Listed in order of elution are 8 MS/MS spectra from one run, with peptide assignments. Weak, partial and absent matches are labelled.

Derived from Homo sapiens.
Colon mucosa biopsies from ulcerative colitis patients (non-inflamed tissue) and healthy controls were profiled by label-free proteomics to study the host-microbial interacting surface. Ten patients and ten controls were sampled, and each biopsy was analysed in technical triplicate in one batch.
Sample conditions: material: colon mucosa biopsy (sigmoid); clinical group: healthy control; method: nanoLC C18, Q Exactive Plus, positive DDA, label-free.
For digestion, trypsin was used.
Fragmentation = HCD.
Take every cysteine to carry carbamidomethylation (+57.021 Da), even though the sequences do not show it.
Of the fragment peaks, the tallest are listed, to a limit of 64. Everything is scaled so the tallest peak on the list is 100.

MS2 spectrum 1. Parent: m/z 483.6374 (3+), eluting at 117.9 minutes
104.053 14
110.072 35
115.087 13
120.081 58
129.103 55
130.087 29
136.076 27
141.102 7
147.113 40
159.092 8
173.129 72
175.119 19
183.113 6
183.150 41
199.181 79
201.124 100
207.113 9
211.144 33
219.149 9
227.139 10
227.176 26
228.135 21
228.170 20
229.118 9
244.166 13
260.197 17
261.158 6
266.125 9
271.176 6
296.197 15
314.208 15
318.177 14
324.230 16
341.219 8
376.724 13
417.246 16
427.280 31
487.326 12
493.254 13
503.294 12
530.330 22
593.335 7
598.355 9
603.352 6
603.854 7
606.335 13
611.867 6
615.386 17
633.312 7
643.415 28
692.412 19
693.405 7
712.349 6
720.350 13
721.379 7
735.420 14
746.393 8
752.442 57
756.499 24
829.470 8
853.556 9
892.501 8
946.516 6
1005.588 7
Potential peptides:
- ILSILR(cit)HQNLLK (80%)
- ILSILRHQ(deam)NLLK (15%)
Localization is not certain.
From protein: Chromogranin-A (CHGA, P10645) | Measured neutral mass: 1447.890 Da
Peak identities for the leading candidate:
m/z 110.07: imm H
m/z 129.10: y1-H2O
m/z 130.09: y1-NH3
m/z 147.11: y1
m/z 199.18: a2
m/z 227.18: b2
m/z 244.17: y4(2+)
m/z 260.20: y2
m/z 296.20: b3-H2O
m/z 314.21: b3
m/z 341.22: internal NLL
m/z 376.72: y6(2+)
m/z 487.33: y4
m/z 493.25: internal HQNL
m/z 503.29: y8-NH3(2+)
m/z 598.36: y5-NH3
m/z 603.35: y10-NH3(2+)
m/z 603.85: y10-NH3(2+) 13C
m/z 611.87: y10(2+)
m/z 615.39: y5
m/z 735.42: y6-NH3
m/z 752.44: y6
m/z 892.50: y7-NH3
m/z 1005.59: y8-NH3

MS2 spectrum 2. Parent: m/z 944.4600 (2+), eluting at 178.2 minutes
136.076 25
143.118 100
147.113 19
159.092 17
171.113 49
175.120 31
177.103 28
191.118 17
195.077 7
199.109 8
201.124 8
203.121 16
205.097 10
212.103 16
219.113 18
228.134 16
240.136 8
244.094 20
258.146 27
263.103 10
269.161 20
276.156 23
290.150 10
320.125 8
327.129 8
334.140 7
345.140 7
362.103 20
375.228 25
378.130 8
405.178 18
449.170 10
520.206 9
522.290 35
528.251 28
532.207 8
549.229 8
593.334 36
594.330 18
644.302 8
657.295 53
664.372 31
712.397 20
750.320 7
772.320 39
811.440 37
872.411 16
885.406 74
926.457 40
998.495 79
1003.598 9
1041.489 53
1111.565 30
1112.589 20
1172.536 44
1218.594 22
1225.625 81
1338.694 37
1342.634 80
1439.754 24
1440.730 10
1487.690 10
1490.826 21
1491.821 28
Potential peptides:
- GFDQ(deam)TINLILDESHER (55%)
- GFDQTINLILDESHER isolated at M+1 (45%)
The 1 Da shift has two readings: isotope or deamidation.
From protein: U6 snRNA-associated Sm-like protein LSm8 (LSM8, O95777) | Measured neutral mass: 1886.905 Da
Peak identities for the leading candidate:
m/z 175.12: y1
m/z 177.10: a2
m/z 205.10: b2
m/z 320.13: b3
m/z 449.17: b4
m/z 528.25: y4
m/z 532.21: b5-H2O
m/z 657.30: y5
m/z 772.32: y6
m/z 872.41: b8-H2O
m/z 885.41: y7
m/z 998.50: y8
m/z 1111.57: y9
m/z 1225.63: y10
m/z 1338.69: y11
m/z 1342.63: b12-H2O
m/z 1439.75: y12

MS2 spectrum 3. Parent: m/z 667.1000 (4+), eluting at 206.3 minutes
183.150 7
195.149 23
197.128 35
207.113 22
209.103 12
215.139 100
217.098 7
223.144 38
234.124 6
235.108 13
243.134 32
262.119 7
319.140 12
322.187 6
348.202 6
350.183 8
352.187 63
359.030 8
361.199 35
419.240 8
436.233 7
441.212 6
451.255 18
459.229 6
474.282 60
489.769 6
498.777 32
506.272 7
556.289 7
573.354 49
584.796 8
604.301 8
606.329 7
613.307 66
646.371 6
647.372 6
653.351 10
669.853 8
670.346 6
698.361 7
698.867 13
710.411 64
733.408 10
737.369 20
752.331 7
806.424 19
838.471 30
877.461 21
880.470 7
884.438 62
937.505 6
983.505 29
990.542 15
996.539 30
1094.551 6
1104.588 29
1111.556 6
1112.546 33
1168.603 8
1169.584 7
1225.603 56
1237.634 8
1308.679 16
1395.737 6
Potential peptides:
- ELFSPLHALNFGIGGDGTQHVLWR isolated at M+1 (90%)
From protein: Platelet-activating factor acetylhydrolase IB subunit alpha1 (PAFAH1B3, Q15102) | Measured neutral mass: 2664.371 Da (M+1 peak) | Order not shown by the fragments: E1-L2, F3-F11, G17-T18, W23-R24
Peak identities:
m/z 207.11: internal FS-CO
m/z 209.10: internal HA
m/z 215.14: a2
m/z 217.10: internal FS-H2O
m/z 234.12: internal NF-CO
m/z 235.11: internal FS
m/z 243.13: b2
m/z 262.12: internal NF
m/z 319.14: internal NFG
m/z 322.19: internal LHA
m/z 348.20: internal PLH
m/z 361.20: y2
m/z 419.24: internal PLHA
m/z 436.23: internal HALN
m/z 459.23: b4-H2O
m/z 474.28: y3
m/z 489.77: y8-H2O(2+)
m/z 498.78: y8(2+)
m/z 556.29: y9(2+)
m/z 573.35: y4
m/z 584.80: y10(2+)
m/z 604.30: y11-H2O(2+)
m/z 613.31: y11(2+)
m/z 646.37: internal PLHALN
m/z 647.37: internal PLHALN 13C
m/z 669.85: y12(2+)
m/z 698.36: y13(2+)
m/z 698.87: y13(2+) 13C
m/z 710.41: y5
m/z 806.42: b7-H2O
m/z 838.47: y6
m/z 877.46: b8-H2O
m/z 990.54: b9-H2O
m/z 996.54: y8
m/z 1094.55: y9-NH3
m/z 1104.59: b10-H2O
m/z 1111.56: y9
m/z 1168.60: y10
m/z 1225.60: y11
m/z 1308.68: b12-H2O
m/z 1395.74: y13

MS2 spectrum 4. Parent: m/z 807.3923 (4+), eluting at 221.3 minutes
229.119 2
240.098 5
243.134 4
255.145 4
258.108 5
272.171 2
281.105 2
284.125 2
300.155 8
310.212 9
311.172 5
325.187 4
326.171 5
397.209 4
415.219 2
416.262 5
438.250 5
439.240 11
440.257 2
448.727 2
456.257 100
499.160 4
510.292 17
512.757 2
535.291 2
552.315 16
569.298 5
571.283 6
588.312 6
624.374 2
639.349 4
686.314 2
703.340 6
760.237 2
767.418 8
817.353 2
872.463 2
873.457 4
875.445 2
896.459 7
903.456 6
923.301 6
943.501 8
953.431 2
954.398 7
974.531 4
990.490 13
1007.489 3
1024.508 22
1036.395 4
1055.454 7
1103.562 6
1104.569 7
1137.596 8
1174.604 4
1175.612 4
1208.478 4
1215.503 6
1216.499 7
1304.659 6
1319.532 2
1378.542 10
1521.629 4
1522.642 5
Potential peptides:
- NPVQISQEQLLALETALYCTHMDDPSPR (98%)
Precursor error: -1.0 ppm | From protein: Carbonic anhydrase 12 (CA12, O43570) | Measured neutral mass: 3225.540 Da | Order not shown by the fragments: N1-V3, Q4-I5, L11-A12, L13-L17, P25-S26, P27-R28
Peak identities:
m/z 240.10: internal QE-H2O
m/z 243.13: internal LE
m/z 255.15: y2-NH3
m/z 258.11: internal QE
m/z 272.17: y2
m/z 311.17: b3
m/z 325.19: internal PVQ
m/z 415.22: internal ALET
m/z 438.25: y4-H2O
m/z 456.26: y4
m/z 499.16: internal HMDD
m/z 535.29: b5-NH3
m/z 552.32: b5
m/z 571.28: y5
m/z 639.35: b6
m/z 686.31: y6
m/z 767.42: b7
m/z 817.35: y7
m/z 896.46: b8
m/z 953.43: y16(2+)
m/z 954.40: y8
m/z 1007.49: b9-NH3
m/z 1024.51: b9
m/z 1055.45: y9
m/z 1137.60: b10
m/z 1215.50: y10
m/z 1216.50: y10 13C
m/z 1378.54: y11

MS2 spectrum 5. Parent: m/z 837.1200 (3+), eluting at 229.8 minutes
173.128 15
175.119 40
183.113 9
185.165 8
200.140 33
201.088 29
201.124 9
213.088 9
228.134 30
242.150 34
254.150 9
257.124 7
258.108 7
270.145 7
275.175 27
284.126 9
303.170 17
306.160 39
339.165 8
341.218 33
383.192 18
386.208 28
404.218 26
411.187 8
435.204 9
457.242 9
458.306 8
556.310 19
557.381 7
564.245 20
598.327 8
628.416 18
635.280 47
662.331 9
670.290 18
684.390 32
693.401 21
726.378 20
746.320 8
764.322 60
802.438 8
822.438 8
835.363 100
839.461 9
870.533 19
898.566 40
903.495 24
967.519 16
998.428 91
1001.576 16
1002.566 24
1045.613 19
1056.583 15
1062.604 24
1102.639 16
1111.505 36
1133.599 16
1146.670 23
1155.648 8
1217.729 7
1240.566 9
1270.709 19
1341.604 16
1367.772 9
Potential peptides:
- SIQQVLQTQDPPATMELAVAVLR isolated at M+1 (60%)
- SIQQVLQ(deam)TQDPPATMELAVAVLR (15%)
- SIQQVLQTQ(deam)DPPATMELAVAVLR (15%)
From protein: Proline-, glutamic acid- and leucine-rich protein 1 (PELP1, Q8IZL8) | Measured neutral mass: 2508.338 Da (M+1 peak)
Peak identities for the leading candidate:
m/z 173.13: a2
m/z 175.12: y1
m/z 183.11: b2-H2O
m/z 201.12: b2
m/z 457.24: b4
m/z 458.31: y4
m/z 556.31: b5
m/z 557.38: y5
m/z 628.42: y6
m/z 684.39: y13(2+)
m/z 870.53: y8
m/z 1001.58: y9
m/z 1102.64: y10
m/z 1155.65: y11-H2O
m/z 1270.71: y12
m/z 1367.77: y13

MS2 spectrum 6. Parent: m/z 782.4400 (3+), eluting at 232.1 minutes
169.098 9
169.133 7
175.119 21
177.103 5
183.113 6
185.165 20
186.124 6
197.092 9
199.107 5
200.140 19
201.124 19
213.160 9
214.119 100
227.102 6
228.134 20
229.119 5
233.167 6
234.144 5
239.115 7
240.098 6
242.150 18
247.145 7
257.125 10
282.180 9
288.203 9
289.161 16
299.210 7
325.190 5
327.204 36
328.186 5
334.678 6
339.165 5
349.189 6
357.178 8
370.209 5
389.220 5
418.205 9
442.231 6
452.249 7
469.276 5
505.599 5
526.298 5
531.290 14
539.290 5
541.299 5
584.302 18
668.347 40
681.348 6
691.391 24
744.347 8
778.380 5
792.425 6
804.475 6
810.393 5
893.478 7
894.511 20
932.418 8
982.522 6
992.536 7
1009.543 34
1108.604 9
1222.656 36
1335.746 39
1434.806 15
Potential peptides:
- VNIVDLQQVINVDLIHIENR isolated at M+1 (90%)
From protein: E3 UFM1-protein ligase 1 (UFL1, O94874) | Measured neutral mass: 2344.298 Da (M+1 peak) | Order not shown by the fragments: V1-N2, V4-D5, L6-Q8, V9-I10
Peak identities:
m/z 175.12: y1
m/z 185.17: internal IV-CO
m/z 186.12: a2
m/z 197.09: b2-NH3
m/z 200.14: internal NI-CO
m/z 201.12: internal DL-CO
m/z 213.16: internal IV
m/z 214.12: b2
m/z 228.13: internal NI
m/z 229.12: internal DL
m/z 242.15: internal LQ
m/z 257.13: internal QQ
m/z 289.16: y2
m/z 299.21: a3
m/z 327.20: b3
m/z 328.19: internal IVD
m/z 334.68: y5(2+)
m/z 357.18: internal DLQ
m/z 370.21: internal LQQ
m/z 418.21: y3
m/z 442.23: internal NIVD
m/z 469.28: internal LQQV
m/z 531.29: y4
m/z 541.30: b5
m/z 668.35: y5
m/z 893.48: b8-NH3
m/z 894.51: y7
m/z 992.54: b9-NH3
m/z 1009.54: y8
m/z 1108.60: y9
m/z 1222.66: y10
m/z 1434.81: y12

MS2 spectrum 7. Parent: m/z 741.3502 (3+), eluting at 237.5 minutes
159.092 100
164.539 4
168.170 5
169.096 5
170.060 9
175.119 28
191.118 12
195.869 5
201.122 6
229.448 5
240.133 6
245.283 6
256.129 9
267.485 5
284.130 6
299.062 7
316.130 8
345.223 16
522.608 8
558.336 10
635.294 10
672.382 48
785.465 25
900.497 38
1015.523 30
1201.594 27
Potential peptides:
- AFWETPASMWDDINNVGLR (99%)
Precursor error: +1.1 ppm | From protein: Dehydrogenase/reductase SDR family member 1 (DHRS1, Q96LJ7) | Measured neutral mass: 2221.029 Da | Order not shown by the fragments: A1-T5, P6-M9, N15-V16, G17-L18
Peak identities:
m/z 159.09: imm W
m/z 169.10: internal PA
m/z 175.12: y1
m/z 191.12: a2
m/z 256.13: internal PAS
m/z 316.13: internal WE
m/z 345.22: y3
m/z 558.34: y5
m/z 635.29: b5
m/z 672.38: y6
m/z 785.47: y7
m/z 900.50: y8
m/z 1015.52: y9
m/z 1201.59: y10

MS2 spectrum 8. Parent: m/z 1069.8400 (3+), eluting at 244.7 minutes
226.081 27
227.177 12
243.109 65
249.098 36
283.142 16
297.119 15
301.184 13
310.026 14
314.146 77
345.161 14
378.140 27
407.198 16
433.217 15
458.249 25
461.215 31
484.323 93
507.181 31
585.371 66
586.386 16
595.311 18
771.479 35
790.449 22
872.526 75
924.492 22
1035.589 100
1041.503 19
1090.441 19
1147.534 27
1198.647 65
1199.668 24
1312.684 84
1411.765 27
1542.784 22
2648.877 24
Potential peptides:
- NQAFIEMN(deam)TEEAANTMVNYYTSVTPVLR (45%)
- NQAFIEMNTEEAAN(deam)TMVNYYTSVTPVLR (30%)
- NQAFIEMNTEEAANTMVNYYTSVTPVLR isolated at M+1 (10%)
From protein: Polypyrimidine tract-binding protein 1 (PTBP1, P26599) | Measured neutral mass: 3206.498 Da
Peak identities for the leading candidate:
m/z 226.08: b2-NH3
m/z 243.11: b2
m/z 297.12: b3-NH3
m/z 314.15: b3
m/z 345.16: internal MVN
m/z 433.22: a4
m/z 461.22: b4
m/z 484.32: y4
m/z 585.37: y5
m/z 771.48: y7
m/z 872.53: y8
m/z 1035.59: y9
m/z 1198.65: y10
m/z 1312.68: y11
m/z 1411.77: y12
m/z 1542.78: y13